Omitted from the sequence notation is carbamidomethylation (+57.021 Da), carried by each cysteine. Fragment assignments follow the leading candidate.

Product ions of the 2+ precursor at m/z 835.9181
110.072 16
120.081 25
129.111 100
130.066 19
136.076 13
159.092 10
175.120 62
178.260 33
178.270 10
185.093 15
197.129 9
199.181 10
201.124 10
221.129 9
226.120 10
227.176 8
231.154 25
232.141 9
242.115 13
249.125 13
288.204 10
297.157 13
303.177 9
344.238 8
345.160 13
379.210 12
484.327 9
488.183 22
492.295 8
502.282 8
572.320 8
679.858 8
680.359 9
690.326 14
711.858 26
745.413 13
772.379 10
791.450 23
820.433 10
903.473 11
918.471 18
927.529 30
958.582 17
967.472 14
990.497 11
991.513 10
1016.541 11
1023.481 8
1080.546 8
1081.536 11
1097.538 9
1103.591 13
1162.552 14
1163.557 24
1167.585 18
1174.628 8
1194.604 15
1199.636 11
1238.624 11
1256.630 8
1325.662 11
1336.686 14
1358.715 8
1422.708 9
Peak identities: 175.120 is y1, 232.141 is y2, 379.210 is y3, 492.295 is y4, 820.433 is y7, 967.472 is y8, 1080.546 is y9, 1167.585 is y10, 1238.624 is y11, 1325.662 is y12, 1422.708 is y13, 711.858 is y13++, 249.125 is b2, 903.473 is y8-CH4SO, 1103.591 is y10-CH4SO, 1174.628 is y11-CH4SO, 1358.715 is y13-CH4SO, 679.858 is y13-CH4SO++, 221.129 is a2, 120.081 is imm F, 680.359 is y13-CH4SO++ isotope
What it could be:
1. FTPSASLM(+15.99)DNVLFGR - almost certain
Modified residues: oxidation on M8; Chemical formula: C74H115N19O23S; Error: +4.9 ppm; Matched intensity: 31%; Backbone bonds with an ion: 11 of 14; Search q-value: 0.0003; Source protein: Multidrug ABC transporter, ATP-binding and permease protein (RHE_PE00035, Q2K030); Organism: Rhizobium etli; Observed mass: 1669.822 Da

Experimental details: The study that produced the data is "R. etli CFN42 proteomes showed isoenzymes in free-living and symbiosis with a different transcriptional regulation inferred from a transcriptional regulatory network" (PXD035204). Species sampled: Rhizobium etli CFN 42. Digested with trypsin. The measurements used LTQ as the mass spectrometer and HCD for fragmentation.